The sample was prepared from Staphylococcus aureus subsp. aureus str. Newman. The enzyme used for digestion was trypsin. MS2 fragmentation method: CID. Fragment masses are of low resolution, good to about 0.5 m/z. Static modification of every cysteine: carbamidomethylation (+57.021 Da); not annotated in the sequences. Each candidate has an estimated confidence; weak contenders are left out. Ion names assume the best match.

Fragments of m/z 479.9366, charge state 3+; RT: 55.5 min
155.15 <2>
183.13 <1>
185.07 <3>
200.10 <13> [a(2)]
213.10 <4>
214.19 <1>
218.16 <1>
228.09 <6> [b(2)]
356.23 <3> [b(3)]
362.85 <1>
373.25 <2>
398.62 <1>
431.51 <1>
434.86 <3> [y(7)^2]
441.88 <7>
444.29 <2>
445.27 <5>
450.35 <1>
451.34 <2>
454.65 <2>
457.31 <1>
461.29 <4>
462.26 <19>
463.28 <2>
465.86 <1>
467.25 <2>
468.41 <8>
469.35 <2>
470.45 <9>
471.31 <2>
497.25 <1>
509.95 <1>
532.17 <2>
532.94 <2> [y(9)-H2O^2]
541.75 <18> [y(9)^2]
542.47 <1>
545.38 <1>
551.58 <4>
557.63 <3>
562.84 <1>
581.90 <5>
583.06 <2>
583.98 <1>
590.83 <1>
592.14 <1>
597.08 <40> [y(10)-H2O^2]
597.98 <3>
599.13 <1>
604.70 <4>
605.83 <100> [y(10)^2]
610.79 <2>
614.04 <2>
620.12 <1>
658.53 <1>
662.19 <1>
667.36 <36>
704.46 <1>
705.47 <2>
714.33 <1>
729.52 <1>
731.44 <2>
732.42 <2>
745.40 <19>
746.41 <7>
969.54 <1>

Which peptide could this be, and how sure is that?
1. NIQITYTHAQLK[Label:13C(6)15N(2)] (firm)